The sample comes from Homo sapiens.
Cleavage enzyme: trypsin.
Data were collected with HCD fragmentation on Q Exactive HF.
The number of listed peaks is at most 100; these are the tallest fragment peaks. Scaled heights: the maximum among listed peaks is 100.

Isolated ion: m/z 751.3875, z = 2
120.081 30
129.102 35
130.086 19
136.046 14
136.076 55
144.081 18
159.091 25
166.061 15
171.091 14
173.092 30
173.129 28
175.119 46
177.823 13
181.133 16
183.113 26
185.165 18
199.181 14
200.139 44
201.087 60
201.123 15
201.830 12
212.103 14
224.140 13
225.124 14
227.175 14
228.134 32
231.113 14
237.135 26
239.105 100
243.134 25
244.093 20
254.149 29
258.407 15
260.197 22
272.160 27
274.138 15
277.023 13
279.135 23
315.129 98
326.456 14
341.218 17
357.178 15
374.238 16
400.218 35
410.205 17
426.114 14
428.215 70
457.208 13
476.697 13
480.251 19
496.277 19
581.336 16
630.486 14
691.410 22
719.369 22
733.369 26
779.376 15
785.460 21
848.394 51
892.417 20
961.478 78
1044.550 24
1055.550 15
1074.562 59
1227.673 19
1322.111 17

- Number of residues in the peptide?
  Its length is 13 residues.

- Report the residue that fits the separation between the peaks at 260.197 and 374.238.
  Observed difference: 114.041. Matching residue: asparagine (N). Residue mass: 114.043.

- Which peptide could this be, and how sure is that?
  AENLLLDNNMNIK [confident, 99%]

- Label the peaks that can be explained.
  y(1)-H2O+ (129.10) | y(1)-NH3+ (130.09) | a(2)+ (173.09) | b(2)+ (201.09) | y(2)+ (260.20) | b(3)+ (315.13) | internal NLL (341.22) | internal ENL (357.18) | y(3)+ (374.24) | a(4)+ (400.22) | b(4)-H2O+ (410.21) | b(4)+ (428.22) | internal LDNN (457.21) | y(6)+ (733.37) | y(7)+ (848.39) | y(8)+ (961.48) | y(9)+ (1074.56)

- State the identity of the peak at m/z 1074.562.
  m/z 1074.562 corresponds to y(9)+, i.e. the last 9 residues (LLDNNMNIK), charge 1+.

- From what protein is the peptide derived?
  Serine/threonine-protein kinase SIK2 (SIK2, Q9H0K1), residues 145 to 157.

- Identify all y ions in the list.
  y2, y3, y6, y7, y8 and y9.